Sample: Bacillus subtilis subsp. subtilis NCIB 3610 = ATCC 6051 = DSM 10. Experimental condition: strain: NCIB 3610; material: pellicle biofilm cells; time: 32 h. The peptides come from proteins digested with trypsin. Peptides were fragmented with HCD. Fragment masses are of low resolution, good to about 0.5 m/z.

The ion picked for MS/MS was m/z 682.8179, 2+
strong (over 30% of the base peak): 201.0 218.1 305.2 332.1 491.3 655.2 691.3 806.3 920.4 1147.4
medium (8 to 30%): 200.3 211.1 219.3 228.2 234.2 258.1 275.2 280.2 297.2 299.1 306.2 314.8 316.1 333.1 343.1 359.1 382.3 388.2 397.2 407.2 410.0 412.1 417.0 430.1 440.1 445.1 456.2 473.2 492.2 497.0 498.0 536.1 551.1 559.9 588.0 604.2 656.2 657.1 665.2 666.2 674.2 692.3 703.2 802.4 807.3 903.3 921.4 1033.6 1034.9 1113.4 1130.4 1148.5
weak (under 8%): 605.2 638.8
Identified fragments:
218.1  y(2)
305.2  y(3)
491.3  y(4)
604.2  y(5)
691.3  y(6)
806.3  y(7)
920.4  y(8)
1033.6  y(9)
332.1  b(3)
445.1  b(4)
674.2  b(6)
473.2  y(4)-H2O
1130.4  b(10)-NH3
1147.4  y(10) or b(10)
492.2  y(4) iso1
605.2  y(5) iso1
692.3  y(6) iso1
807.3  y(7) iso1
921.4  y(8) iso1
Sequences that fit: {"GC[Carbamidomethyl]NLNDSLWSAK": "99%"}
Modifications: carbamidomethylation on C2
Chemical formula: C57H89N17O20S
Cleavages seen: 8 of 11
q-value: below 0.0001
Source protein: Homocysteine S-methyltransferase YbgG (ybgG, O31463)
Neutral mass: 1363.621 Da